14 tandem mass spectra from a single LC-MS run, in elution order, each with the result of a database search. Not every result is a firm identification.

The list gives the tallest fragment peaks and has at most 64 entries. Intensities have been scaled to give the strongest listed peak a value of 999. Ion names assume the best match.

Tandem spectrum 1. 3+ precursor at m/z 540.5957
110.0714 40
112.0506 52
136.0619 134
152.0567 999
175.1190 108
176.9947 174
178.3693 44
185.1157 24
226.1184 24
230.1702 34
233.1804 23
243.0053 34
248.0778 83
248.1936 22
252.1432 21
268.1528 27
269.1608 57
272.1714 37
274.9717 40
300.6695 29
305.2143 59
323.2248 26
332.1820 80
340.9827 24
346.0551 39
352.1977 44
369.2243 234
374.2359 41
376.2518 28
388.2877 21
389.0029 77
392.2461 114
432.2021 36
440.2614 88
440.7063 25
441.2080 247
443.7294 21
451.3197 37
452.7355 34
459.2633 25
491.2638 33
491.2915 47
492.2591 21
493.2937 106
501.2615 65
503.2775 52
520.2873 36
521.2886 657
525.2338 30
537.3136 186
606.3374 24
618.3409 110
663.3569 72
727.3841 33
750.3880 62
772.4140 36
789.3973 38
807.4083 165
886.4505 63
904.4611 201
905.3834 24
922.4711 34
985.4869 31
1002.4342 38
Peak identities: y(1) = 175.1190; y(2) = 272.1714; y(3) = 369.2243; y(3)++ = 185.1157; y(4) = 440.2614; y(5) = 537.3136; y(5)++ = 269.1608; y(9) = 905.3834; y(10) = 1002.4342; b(1) = 392.2461; b(2) = 521.2886; b(3) = 618.3409; b(5) = 772.4140; y(3)-NH3 = 352.1977; y(5)-NH3 = 520.2873; y(6)-H3PO4 = 606.3374; y(7)-H3PO4 = 663.3569; y(7)-H3PO4++ = 332.1820; y(8)-H3PO4 = 750.3880; y(9)-H3PO4 = 807.4083; y(10)-H3PO4 = 904.4611; y(10)-H3PO4++ = 452.7355; y(11)-H3PO4++ = 501.2615; b(2)-H2O = 503.2775; b(8)-H3PO4 = 985.4869; a(2) = 493.2937; cleaved tag = 305.2143
Best match: [+304.2071]-SEPPGSGS[+79.9663]PAPPR, probability 0.98
Theoretical neutral mass: 1618.7677 Da | Cleavages seen: 10 of 12 | Protein: G patch domain-containing protein 8 (Gpatch8, A2A6A1) | Organism: Mus musculus | Observed mass: 1618.765 Da

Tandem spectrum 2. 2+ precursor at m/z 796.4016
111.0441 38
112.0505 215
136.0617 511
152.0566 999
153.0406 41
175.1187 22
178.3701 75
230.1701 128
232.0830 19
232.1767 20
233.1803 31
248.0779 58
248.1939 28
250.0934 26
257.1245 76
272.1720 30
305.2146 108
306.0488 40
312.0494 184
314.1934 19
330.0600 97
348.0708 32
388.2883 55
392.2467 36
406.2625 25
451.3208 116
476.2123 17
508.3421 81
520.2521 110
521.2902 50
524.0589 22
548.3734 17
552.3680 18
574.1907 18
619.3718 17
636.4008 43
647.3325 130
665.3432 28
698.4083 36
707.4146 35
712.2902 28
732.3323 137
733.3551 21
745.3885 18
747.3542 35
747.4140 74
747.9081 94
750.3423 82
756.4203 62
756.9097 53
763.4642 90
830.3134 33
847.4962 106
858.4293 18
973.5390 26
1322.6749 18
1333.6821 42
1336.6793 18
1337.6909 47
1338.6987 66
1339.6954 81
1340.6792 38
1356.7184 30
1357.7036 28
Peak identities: y(1) = 451.3208; y(2) = 508.3421; y(3) = 636.4008; y(5) = 847.4962; b(1) = 392.2467; b(2) = 521.2902; y(3)-NH3 = 619.3718; y(7)-H3PO4 = 973.5390; b(4)-H3PO4 = 647.3325; b(6)-H3PO4 = 858.4293; precursor-H3PO4++ = 747.4140; cleaved tag = 305.2146
Best match: [+304.2071]-SEGS[+79.9663]PNQGK[+304.2071], probability 0.90
Theoretical neutral mass: 1590.7900 Da | Cleavages seen: 6 of 8 | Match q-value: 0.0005 | Protein: Ribosome-binding protein 1 (Rrbp1, Q99PL5) | Organism: Mus musculus | Observed mass: 1590.789 Da

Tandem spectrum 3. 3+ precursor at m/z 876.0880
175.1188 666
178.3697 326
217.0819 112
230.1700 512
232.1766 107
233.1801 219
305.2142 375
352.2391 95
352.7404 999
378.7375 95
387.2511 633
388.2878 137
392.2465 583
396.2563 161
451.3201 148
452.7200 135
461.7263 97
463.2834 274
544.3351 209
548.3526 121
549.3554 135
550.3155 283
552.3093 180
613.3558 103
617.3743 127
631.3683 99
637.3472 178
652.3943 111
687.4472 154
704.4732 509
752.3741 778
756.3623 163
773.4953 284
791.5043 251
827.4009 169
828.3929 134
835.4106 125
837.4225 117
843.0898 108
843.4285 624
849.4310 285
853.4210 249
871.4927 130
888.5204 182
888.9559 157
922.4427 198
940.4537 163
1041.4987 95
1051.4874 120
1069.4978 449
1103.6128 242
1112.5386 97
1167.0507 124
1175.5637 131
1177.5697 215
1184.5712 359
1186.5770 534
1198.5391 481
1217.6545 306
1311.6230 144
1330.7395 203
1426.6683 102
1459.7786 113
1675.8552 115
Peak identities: y(1) = 175.1188; y(3) = 704.4732; y(3)++ = 352.7404; b(1) = 392.2465; b(2) = 463.2834; b(3) = 550.3155; b(4) = 637.3472; b(5) = 752.3741; b(6) = 853.4210; b(7) = 940.4537; b(8) = 1069.4978; b(9) = 1198.5391; b(10) = 1311.6230; y(3)-NH3 = 687.4472; y(4)-H3PO4 = 773.4953; y(4)-H3PO4++ = 387.2511; y(5)-H3PO4 = 888.5204; y(7)-H3PO4 = 1103.6128; y(7)-NH3 = 1184.5712; y(7)-H3PO4++ = 552.3093; y(8)-H3PO4 = 1217.6545; y(9)-H3PO4 = 1330.7395; y(10)-H3PO4 = 1459.7786; y(12)-H3PO4 = 1675.8552; y(13)-H3PO4++ = 888.9559; b(6)-H2O = 835.4106; b(7)-H2O = 922.4427; b(8)-H2O = 1051.4874; a(8) = 1041.4987; precursor-H3PO4+++ = 843.4285; internal DT = 217.0819; cleaved tag = 305.2142
Best match: [+304.2071]-SASSDTSEELNSQDS[+79.9663]PK[+304.2071]R, probability 0.95
Theoretical neutral mass: 2625.2416 Da | Cleavages seen: 12 of 17 | Protein: Na(+)/H(+) exchange regulatory cofactor NHE-RF1 (Nherf1, P70441) | Organism: Mus musculus | Observed mass: 2625.242 Da

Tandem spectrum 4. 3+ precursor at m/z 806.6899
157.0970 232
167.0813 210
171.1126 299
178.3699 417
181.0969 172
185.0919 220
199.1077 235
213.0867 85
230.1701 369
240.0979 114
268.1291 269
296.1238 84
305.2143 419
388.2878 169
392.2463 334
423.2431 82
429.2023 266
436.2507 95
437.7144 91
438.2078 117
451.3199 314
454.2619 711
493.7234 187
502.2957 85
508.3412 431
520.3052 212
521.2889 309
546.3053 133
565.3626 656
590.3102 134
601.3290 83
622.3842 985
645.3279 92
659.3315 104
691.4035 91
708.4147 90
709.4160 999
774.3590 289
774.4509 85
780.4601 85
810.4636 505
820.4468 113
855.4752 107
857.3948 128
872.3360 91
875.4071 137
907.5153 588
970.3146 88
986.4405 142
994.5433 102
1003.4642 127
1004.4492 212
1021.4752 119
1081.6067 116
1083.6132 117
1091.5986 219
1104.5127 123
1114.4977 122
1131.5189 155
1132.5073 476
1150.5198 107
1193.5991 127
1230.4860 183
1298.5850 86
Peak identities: y(1) = 451.3199; y(2) = 508.3412; y(3) = 565.3626; y(4) = 622.3842; y(5) = 709.4160; y(6) = 810.4636; y(7) = 907.5153; y(7)++ = 454.2619; y(8) = 994.5433; y(9) = 1091.5986; y(9)++ = 546.3053; b(1) = 392.2463; b(2) = 520.3052; y(5)-H2O = 691.4035; y(10)-H2O++ = 601.3290; b(2)-H2O = 502.2957; b(3)-NH3 = 590.3102; b(5)-NH3 = 872.3360; internal PS-CO = 157.0970; internal PS-H2O = 167.0813; internal PT-CO = 171.1126; internal PT-H2O = 181.0969; internal PS = 185.0919; internal PT = 199.1077; cleaved tag = 305.2143
Best match: [+304.2071]-SQSS[+79.9663]DT[+79.9663]EQPSPTSGGGK[+304.2071], probability 0.65; else [+304.2071]-SQS[+79.9663]SDT[+79.9663]EQPSPTSGGGK[+304.2071], probability 0.10; else [+304.2071]-SQS[+79.9663]S[+79.9663]DTEQPSPTSGGGK[+304.2071], probability 0.10
Positional isomers that this scan does not fully resolve.
Protein: Eukaryotic translation initiation factor 4B (Eif4b, Q8BGD9) | Organism: Mus musculus | Observed mass: 2417.048 Da

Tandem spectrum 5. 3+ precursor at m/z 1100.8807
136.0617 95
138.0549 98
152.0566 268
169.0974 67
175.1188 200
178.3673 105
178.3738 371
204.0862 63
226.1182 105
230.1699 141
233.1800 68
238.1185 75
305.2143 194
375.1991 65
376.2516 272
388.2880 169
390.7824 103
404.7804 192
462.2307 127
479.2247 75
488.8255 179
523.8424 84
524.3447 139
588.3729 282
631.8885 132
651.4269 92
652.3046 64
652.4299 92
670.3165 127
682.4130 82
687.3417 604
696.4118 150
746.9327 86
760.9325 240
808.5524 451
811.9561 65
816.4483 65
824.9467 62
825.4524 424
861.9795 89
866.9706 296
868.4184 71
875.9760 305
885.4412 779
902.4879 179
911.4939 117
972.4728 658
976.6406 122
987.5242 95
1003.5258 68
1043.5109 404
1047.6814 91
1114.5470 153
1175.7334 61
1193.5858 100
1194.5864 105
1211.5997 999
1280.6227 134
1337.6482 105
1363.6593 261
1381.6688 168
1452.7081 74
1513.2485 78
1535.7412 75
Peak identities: y(1) = 175.1188; y(3) = 375.1991; y(4) = 462.2307; y(6) = 687.3417; y(8) = 885.4412; y(9) = 972.4728; y(10) = 1043.5109; y(11) = 1114.5470; y(12) = 1211.5997; b(1) = 376.2516; b(2) = 808.5524; b(2)++ = 404.7804; b(4) = 976.6406; b(4)++ = 488.8255; b(5) = 1047.6814; b(5)++ = 524.3447; b(6) = 1175.7334; b(6)++ = 588.3729; b(7)++ = 631.8885; b(8)++ = 696.4118; b(9)++ = 760.9325; b(10)++ = 825.4524; b(11)++ = 875.9760; b(12)++ = 911.4939; y(6)-NH3 = 670.3165; y(8)-NH3 = 868.4184; y(12)-H2O = 1193.5858; y(13)-H3PO4 = 1280.6227; y(14)-H3PO4 = 1381.6688; y(15)-H3PO4 = 1452.7081; b(10)-H2O++ = 816.4483; b(11)-H2O++ = 866.9706; b(12)-H2O++ = 902.4879; internal PA = 169.0974; internal PQ = 226.1182; cleaved tag = 305.2143; y(12)-H2O M+1 = 1194.5864
Best match: [+304.2071]-AK[+304.2071]PAAQSEEETATS[+79.9663]PAASPTPQSAER, probability 0.98
Theoretical neutral mass: 3299.6168 Da | Cleavages seen: 20 of 25 | Protein: Eukaryotic translation initiation factor 3 subunit B (Eif3b, Q8JZQ9) | Organism: Mus musculus | Observed mass: 3299.620 Da

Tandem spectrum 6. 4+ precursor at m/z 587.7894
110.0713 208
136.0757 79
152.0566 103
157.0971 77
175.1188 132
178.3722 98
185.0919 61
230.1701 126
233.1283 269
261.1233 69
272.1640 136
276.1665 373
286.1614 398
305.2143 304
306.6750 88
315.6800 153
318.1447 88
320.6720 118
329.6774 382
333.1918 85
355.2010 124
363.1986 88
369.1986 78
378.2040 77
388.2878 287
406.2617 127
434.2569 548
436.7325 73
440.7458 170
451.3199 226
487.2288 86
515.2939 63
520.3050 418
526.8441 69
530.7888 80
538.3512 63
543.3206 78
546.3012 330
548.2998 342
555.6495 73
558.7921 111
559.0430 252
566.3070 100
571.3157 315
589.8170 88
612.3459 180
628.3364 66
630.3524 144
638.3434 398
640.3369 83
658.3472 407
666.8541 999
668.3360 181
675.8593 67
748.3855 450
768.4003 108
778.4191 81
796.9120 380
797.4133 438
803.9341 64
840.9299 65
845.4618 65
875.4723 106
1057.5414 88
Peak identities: y(1) = 175.1188; y(2) = 276.1665; b(1) = 434.2569; b(2) = 571.3157; b(2)++ = 286.1614; b(3) = 658.3472; b(3)++ = 329.6774; b(4)++ = 378.2040; y(6)-H3PO4 = 668.3360; y(10)-H3PO4++ = 546.3012; y(11)-H3PO4++ = 589.8170; y(12)-H3PO4++ = 638.3434; y(13)-H3PO4++ = 666.8541; y(14)-H3PO4++ = 748.3855; y(15)-H3PO4++ = 796.9120; b(3)-H2O = 640.3369; b(3)-H2O++ = 320.6720; b(4)-H2O++ = 369.1986; a(1) = 406.2617; a(2) = 543.3206; a(3) = 630.3524; internal SP-CO = 157.0971; internal SP = 185.0919; internal PY-CO = 233.1283; internal PY = 261.1233; internal PYG = 318.1447; immonium H = 110.0713; immonium Y = 136.0757; cleaved tag = 305.2143; y(15)-H3PO4++ M+1 = 797.4133
Best match: [+304.2071]-EHSPYGPSPLGRPPS[+79.9663]ETR, probability 0.95
Theoretical neutral mass: 2347.1283 Da | Cleavages seen: 6 of 17 | Protein: Melanoma inhibitory activity protein 2 (Mia2, Q91ZV0) | Organism: Mus musculus | Observed mass: 2347.128 Da

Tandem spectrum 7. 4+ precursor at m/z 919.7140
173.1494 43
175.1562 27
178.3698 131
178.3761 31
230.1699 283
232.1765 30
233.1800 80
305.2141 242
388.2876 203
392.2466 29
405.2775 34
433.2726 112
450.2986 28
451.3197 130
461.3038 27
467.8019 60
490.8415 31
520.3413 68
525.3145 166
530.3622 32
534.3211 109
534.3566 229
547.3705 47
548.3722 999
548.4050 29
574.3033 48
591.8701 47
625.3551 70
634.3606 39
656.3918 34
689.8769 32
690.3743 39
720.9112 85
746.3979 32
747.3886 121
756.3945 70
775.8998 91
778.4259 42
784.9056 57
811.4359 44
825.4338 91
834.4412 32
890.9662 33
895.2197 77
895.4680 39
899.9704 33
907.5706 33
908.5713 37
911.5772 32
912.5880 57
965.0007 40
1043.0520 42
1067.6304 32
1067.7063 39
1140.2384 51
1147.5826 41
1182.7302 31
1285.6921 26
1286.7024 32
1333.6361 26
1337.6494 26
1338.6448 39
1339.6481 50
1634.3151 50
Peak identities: y(1) = 451.3197; y(2) = 548.3722; y(3)++ = 490.8415; y(4) = 1067.7063; y(4)++ = 534.3566; y(5) = 1182.7302; y(5)++ = 591.8701; y(6)++ = 656.3918; y(7)++ = 720.9112; y(8)++ = 778.4259; y(12)++ = 965.0007; y(14)++ = 1043.0520; b(1) = 433.2726; b(4)++ = 574.3033; y(2)-H2O = 530.3622; b(3)-H3PO4++ = 467.8019; b(4)-H3PO4++ = 525.3145; b(6)-H3PO4++ = 625.3551; b(7)-H3PO4++ = 689.8769; b(8)-H3PO4++ = 747.3886; b(9)-H3PO4++ = 775.8998; b(10)-H3PO4++ = 825.4338; a(1) = 405.2775; precursor-H3PO4++++ = 895.2197; internal SK[+304.2071] = 520.3413; cleaved tag = 305.2141; b(7)-H3PO4++ M+1 = 690.3743; precursor-H3PO4++++ M+1 = 895.4680
Best match: [+304.2071]-QK[+304.2071]S[+79.9663]DAEEDGVTGSQDEEDSK[+304.2071]PK[+304.2071], probability 0.99
Theoretical neutral mass: 3674.8307 Da | Cleavages seen: 12 of 21 | Protein: Calnexin (Canx, P35564) | Organism: Mus musculus | Observed mass: 3674.827 Da

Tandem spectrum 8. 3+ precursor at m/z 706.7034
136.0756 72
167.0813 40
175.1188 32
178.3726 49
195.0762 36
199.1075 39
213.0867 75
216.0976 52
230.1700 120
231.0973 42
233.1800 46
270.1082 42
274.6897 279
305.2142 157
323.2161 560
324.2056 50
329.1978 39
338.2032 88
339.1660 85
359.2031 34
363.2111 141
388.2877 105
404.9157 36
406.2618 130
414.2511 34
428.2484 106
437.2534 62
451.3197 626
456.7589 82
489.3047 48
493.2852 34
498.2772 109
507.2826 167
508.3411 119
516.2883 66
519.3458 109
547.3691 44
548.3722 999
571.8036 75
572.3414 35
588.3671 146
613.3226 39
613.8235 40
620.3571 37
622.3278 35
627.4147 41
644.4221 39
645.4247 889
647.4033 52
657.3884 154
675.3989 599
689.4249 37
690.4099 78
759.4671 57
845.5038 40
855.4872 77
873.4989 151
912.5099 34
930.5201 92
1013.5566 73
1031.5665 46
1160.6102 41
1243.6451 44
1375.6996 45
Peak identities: y(1) = 451.3197; y(2) = 548.3722; y(2)++ = 274.6897; y(3) = 645.4247; y(3)++ = 323.2161; y(4) = 759.4671; b(1) = 406.2618; b(2) = 519.3458; y(3)-H2O = 627.4147; b(3)-H2O = 588.3671; b(4)-H3PO4 = 675.3989; b(6)-H3PO4 = 873.4989; b(7)-H3PO4 = 930.5201; b(8)-H3PO4 = 1031.5665; b(9)-H3PO4 = 1160.6102; b(11)-H3PO4 = 1375.6996; internal PT = 199.1075; internal TE-H2O = 213.0867; internal TN = 216.0976; internal TE = 231.0973; cleaved tag = 305.2142
Best match: [+304.2071]-TLSS[+79.9663]PTGTETNPPK[+304.2071], probability 0.50; else [+304.2071]-TLS[+79.9663]SPTGTETNPPK[+304.2071], probability 0.50
Positional isomers that this scan does not fully resolve.
Protein: Cordon-bleu protein-like 1 (Cobll1, Q3UMF0) | Organism: Mus musculus | Observed mass: 2117.088 Da

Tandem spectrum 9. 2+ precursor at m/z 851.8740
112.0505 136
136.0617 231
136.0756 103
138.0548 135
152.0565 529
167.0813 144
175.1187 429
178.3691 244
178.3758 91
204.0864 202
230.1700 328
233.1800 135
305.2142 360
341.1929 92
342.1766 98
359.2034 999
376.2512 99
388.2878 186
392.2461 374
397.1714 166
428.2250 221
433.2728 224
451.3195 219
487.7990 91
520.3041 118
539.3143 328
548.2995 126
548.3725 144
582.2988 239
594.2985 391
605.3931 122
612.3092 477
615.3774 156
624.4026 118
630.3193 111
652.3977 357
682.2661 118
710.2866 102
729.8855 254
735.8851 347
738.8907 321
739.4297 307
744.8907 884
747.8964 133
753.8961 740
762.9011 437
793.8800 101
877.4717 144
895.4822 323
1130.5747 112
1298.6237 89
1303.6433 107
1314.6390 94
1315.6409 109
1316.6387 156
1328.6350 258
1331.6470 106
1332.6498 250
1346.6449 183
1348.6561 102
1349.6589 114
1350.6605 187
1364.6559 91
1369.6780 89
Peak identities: y(1) = 175.1187; y(3) = 359.2034; y(6) = 710.2866; b(1) = 392.2461; b(2) = 539.3143; b(3) = 652.3977; b(4) = 739.4297; y(3)-H2O = 341.1929; y(3)-NH3 = 342.1766; y(4)-H3PO4 = 428.2250; y(6)-H3PO4 = 612.3092; b(6)-H3PO4 = 895.4822; a(3) = 624.4026; cleaved tag = 305.2142
Best match: [+304.2071]-SFISSS[+79.9663]PSS[+79.9663]PSR, probability 0.85; else [+304.2071]-SFISS[+79.9663]SPSS[+79.9663]PSR, probability 0.15
Positional isomers that this scan does not fully resolve.
Theoretical neutral mass: 1701.7337 Da | Cleavages seen: 7 of 11 | Protein: Sorbin and SH3 domain-containing protein 2 (Sorbs2, Q3UTJ2) | Organism: Mus musculus | Observed mass: 1701.733 Da

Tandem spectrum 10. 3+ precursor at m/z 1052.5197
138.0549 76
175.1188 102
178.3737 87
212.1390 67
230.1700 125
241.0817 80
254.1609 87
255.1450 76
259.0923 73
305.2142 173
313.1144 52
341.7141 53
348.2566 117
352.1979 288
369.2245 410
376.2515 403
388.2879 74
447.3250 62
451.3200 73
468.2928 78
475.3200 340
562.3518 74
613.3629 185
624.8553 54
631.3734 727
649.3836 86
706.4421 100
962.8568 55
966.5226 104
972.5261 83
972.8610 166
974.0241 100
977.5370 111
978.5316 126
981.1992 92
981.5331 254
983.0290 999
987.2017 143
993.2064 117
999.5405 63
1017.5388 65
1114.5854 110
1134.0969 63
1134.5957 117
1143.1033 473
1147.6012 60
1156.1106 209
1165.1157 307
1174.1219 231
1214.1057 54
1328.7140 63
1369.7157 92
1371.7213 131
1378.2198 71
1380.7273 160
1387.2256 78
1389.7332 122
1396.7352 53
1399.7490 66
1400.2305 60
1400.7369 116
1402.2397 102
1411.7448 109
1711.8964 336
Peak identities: y(1) = 175.1188; y(3) = 369.2245; y(4) = 468.2928; y(11) = 1114.5854; y(13) = 1328.7140; y(14) = 1399.7490; y(18) = 1711.8964; y(20)++ = 983.0290; y(24)++ = 1214.1057; b(1) = 376.2515; b(2) = 475.3200; b(3) = 562.3518; y(2)-H2O = 254.1609; y(2)-NH3 = 255.1450; y(3)-NH3 = 352.1979; y(20)-H2O++ = 974.0241; y(21)-H3PO4++ = 1017.5388; y(24)-H3PO4++ = 1165.1157; b(4)-H3PO4 = 631.3734; a(1) = 348.2566; a(2) = 447.3250; cleaved tag = 305.2142
Best match: [+304.2071]-AVSS[+79.9663]PPTS[+79.9663]PRPGSAATISSSASNIVPPR, probability 0.85
Theoretical neutral mass: 3154.5386 Da | Cleavages seen: 12 of 27 | Protein: Signal recognition particle subunit SRP72 (Srp72, F8VQC1) | Organism: Mus musculus | Observed mass: 3154.537 Da

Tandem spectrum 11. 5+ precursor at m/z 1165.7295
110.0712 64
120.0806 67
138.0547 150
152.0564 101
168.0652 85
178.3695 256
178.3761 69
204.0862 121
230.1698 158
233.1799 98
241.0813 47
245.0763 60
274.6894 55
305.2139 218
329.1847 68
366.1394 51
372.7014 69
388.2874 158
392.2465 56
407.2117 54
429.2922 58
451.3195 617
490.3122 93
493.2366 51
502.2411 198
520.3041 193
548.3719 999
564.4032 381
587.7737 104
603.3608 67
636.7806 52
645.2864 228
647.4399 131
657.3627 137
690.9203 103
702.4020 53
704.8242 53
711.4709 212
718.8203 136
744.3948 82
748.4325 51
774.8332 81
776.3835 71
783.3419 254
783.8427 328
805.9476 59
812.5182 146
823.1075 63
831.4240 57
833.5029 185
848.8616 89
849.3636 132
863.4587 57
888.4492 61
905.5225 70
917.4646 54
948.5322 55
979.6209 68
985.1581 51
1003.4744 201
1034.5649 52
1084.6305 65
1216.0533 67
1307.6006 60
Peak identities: y(1) = 451.3195; y(2) = 548.3719; y(2)++ = 274.6894; y(3) = 647.4399; y(5) = 833.5029; y(6) = 948.5322; y(7)++ = 690.9203; y(8)++ = 748.4325; y(9)++ = 805.9476; y(10)++ = 863.4587; y(16)++ = 1216.0533; b(1) = 392.2465; b(2) = 520.3041; b(3) = 657.3627; b(3)++ = 329.1847; b(4) = 744.3948; b(4)++ = 372.7014; b(5) = 831.4240; b(6) = 888.4492; b(5)-H2O++ = 407.2117; b(7)-NH3++ = 493.2366; internal DE = 245.0763; immonium H = 110.0712; immonium F = 120.0806; cleaved tag = 305.2139
Best match: [+304.2071]-SQHSSGNGNDFEMIT[+79.9663]K[+304.2071]EELEQQTDGDC[+57.0215]DEEDDDK[+304.2071]DGEVPK[+304.2071], probability 0.45; else [+304.2071]-SQHSSGNGNDFEMITK[+304.2071]EELEQQT[+79.9663]DGDC[+57.0215]DEEDDDK[+304.2071]DGEVPK[+304.2071], probability 0.40; else [+304.2071]-SQHSS[+79.9663]GNGNDFEMITK[+304.2071]EELEQQTDGDC[+57.0215]DEEDDDK[+304.2071]DGEVPK[+304.2071], probability 0.05
Positional isomers that this scan does not fully resolve.
Protein: Translocation protein SEC62 (Sec62, Q8BU14) | Organism: Mus musculus | Observed mass: 5823.611 Da

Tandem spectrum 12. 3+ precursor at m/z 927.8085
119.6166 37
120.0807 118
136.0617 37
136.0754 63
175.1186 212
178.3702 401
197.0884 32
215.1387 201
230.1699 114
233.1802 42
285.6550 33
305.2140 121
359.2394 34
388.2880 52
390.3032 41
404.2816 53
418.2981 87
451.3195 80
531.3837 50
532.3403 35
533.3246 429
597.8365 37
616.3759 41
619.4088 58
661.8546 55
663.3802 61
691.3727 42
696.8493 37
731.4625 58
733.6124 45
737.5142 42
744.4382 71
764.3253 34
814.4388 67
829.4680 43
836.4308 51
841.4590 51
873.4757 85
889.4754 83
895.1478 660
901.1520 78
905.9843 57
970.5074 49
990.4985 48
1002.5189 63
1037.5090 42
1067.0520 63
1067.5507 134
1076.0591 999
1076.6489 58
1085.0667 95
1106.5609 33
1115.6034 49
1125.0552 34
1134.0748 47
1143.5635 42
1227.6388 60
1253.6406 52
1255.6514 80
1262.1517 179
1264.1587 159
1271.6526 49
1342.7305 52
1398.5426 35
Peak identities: y(1) = 175.1186; y(3) = 359.2394; y(6) = 616.3759; y(7) = 744.4382; y(8) = 873.4757; y(9) = 1002.5189; y(10) = 1115.6034; y(12) = 1342.7305; y(14)++ = 814.4388; y(20)++ = 1125.0552; b(1) = 418.2981; b(2) = 533.3246; b(5) = 829.4680; y(20)-H3PO4++ = 1076.0591; b(13)-H3PO4++ = 841.4590; b(14)-H3PO4++ = 905.9843; b(15)-H3PO4++ = 970.5074; b(18)-H3PO4++ = 1106.5609; a(1) = 390.3032; precursor-H3PO4+++ = 895.1478; cleaved tag = 305.2140
Best match: [+304.2071]-LDPAQS[+79.9663]ASRENLLEEQGSIALR, probability 0.65; else [+304.2071]-LDPAQSAS[+79.9663]RENLLEEQGSIALR, probability 0.35
Positional isomers that this scan does not fully resolve.
Protein: Spectrin alpha chain, non-erythrocytic 1 (Sptan1, P16546) | Organism: Mus musculus | Observed mass: 2780.404 Da

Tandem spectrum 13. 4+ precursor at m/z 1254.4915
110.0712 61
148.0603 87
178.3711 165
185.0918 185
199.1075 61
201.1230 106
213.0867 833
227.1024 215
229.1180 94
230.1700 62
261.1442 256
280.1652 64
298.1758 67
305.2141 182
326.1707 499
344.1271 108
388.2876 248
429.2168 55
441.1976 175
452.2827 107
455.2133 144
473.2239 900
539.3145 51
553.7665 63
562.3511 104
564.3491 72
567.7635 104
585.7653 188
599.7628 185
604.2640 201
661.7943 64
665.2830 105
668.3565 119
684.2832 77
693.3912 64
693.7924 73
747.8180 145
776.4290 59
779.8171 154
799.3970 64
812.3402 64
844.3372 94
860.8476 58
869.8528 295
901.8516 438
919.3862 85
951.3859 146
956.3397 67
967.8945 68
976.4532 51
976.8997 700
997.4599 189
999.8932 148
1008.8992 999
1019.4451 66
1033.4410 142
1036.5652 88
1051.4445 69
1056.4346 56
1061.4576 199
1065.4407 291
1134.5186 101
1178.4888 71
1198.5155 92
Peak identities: y(1) = 148.0603; y(2) = 261.1442; y(4) = 473.2239; y(5) = 604.2640; y(6) = 1036.5652; b(1) = 452.2827; b(2) = 539.3145; b(3) = 668.3565; b(4) = 799.3970; b(6) = 1061.4576; b(7) = 1198.5155; b(7)++ = 599.7628; b(8)++ = 665.2830; b(9)++ = 693.7924; b(11)++ = 779.8171; b(12)++ = 844.3372; b(13)++ = 901.8516; b(14)++ = 951.3859; b(15)++ = 1008.8992; b(16)++ = 1065.4407; b(18)++ = 1178.4888; y(4)-H2O = 455.2133; b(6)-CH4SO = 997.4599; b(7)-CH4SO = 1134.5186; b(15)-H2O++ = 999.8932; b(16)-H2O++ = 1056.4346; internal PD-CO = 185.0918; internal PE-CO = 199.1075; internal DL-CO = 201.1230; internal PD = 213.0867; internal PE = 227.1024; internal DL = 229.1180; internal DLP = 326.1707; internal MPD = 344.1271; internal PEVD = 441.1976; internal EK[+304.2071] = 562.3511; internal K[+304.2071]M = 564.3491; internal EK[+304.2071]M = 693.3912; internal K[+304.2071]MPD = 776.4290; immonium H = 110.0712; cleaved tag = 305.2141
Best match: [+304.2071]-FSEMM[+15.9949]DHMGGDEDVDLPEVDGADDDS[+79.9663]QDS[+79.9663]DDEK[+304.2071]MPDLE, probability 0.90; else [+304.2071]-FSEM[+15.9949]MDHMGGDEDVDLPEVDGADDDS[+79.9663]QDS[+79.9663]DDEK[+304.2071]MPDLE, probability 0.05
Positional isomers that this scan does not fully resolve.
Theoretical neutral mass: 5013.9396 Da | Cleavages seen: 20 of 37 | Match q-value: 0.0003 | Protein: Prostaglandin E synthase 3 (Ptges3, Q9R0Q7) | Organism: Mus musculus | Observed mass: 5013.937 Da

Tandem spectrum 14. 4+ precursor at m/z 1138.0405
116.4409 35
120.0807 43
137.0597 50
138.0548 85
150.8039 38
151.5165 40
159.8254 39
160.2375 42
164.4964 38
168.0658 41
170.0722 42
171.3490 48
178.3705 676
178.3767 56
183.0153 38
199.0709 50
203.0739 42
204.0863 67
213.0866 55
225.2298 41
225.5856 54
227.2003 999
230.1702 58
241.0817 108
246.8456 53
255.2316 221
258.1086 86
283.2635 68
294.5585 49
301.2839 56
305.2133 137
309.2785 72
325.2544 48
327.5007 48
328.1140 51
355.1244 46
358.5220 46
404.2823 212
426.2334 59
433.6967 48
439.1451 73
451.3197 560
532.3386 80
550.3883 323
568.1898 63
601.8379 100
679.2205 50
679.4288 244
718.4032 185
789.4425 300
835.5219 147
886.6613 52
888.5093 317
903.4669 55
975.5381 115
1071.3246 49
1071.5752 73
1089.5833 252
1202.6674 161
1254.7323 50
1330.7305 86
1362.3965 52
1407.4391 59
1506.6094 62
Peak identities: y(1) = 451.3197; y(2) = 550.3883; y(3) = 679.4288; y(5) = 835.5219; b(1) = 404.2823; b(2) = 532.3386; b(4) = 718.4032; b(5) = 789.4425; b(6) = 888.5093; b(7) = 975.5381; b(8) = 1089.5833; b(9) = 1202.6674; b(10) = 1330.7305; b(8)-H2O = 1071.5752; internal QE = 258.1086; internal PTVQ = 426.2334; cleaved tag = 305.2133
Best match: [+304.2071]-VQGEAVSNIQENTQT[+79.9663]PTVQEESEEEEVDETGVEVK[+304.2071], probability 0.35; else [+304.2071]-VQGEAVSNIQENTQTPTVQEES[+79.9663]EEEEVDETGVEVK[+304.2071], probability 0.20; else [+304.2071]-VQGEAVSNIQENTQTPTVQEESEEEEVDET[+79.9663]GVEVK[+304.2071], probability 0.15; else [+304.2071]-VQGEAVSNIQENT[+79.9663]QTPTVQEESEEEEVDETGVEVK[+304.2071], probability 0.10
Positional isomers that this scan does not fully resolve.
Observed mass: 4548.133 Da

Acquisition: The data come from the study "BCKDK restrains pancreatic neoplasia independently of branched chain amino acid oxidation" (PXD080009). Organism(s): Mus musculus. The sample: material: pancreas tissue; extract: phosphopeptide enrichment (Fe-NTA). The proteins had been digested by trypsin. MS/MS on Orbitrap Fusion Lumos, fragmentation by HCD.